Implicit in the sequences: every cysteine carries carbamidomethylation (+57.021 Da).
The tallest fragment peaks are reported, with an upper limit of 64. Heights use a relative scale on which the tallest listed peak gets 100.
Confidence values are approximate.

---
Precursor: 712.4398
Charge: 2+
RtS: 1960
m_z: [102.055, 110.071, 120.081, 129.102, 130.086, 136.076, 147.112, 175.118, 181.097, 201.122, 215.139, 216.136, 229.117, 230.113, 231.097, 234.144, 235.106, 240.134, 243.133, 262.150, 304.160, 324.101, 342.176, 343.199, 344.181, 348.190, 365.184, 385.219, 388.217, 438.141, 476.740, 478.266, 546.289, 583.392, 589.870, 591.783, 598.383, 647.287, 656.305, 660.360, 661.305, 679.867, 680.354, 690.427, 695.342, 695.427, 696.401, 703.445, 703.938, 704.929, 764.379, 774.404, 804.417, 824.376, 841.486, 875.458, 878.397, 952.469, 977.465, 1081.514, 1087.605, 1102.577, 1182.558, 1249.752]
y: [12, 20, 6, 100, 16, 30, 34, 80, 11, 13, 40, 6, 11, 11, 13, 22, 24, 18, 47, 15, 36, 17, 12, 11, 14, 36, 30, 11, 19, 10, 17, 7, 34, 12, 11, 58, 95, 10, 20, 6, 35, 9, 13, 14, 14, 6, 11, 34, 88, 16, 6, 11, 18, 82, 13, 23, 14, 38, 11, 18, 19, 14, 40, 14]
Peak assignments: 175.118 -> y1 +R | 583.392 -> y5 | 598.383 -> y10(2+) | 229.117 -> b2 +ID | 385.219 -> b3 +R | 841.486 -> b7 | 1249.752 -> b11 | 589.870 -> y10-17(2+) | 348.190 -> b6-18(2+) | 201.122 -> a2
First choice: IDRTNLKPIVVR - high, 90%
Mods: none | Formula: C63H114N20O17 | Theoretical neutral mass: 1422.8671 Da | Matched intensity: 19% | Bonds covered: 4 of 11 | Neutral mass: 1422.865 Da | Residues the ladder does not order: I1-D2, T4-K7, P8-V11
Probably mixed in: LETEKYDLEER/2 at m/z 712.85, with 243.133 -> b2 | 304.160 -> y2 | 344.181 -> b3 | 546.289 -> y4 | 764.379 -> b6 | 824.376 -> y6 | 952.469 -> y7 | 1081.514 -> y8 | 1182.558 -> y9

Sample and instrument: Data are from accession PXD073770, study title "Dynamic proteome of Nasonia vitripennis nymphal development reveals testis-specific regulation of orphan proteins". The sample originates from Nasonia vitripennis. Digestion protease: trypsin. The data come from Q Exactive HF.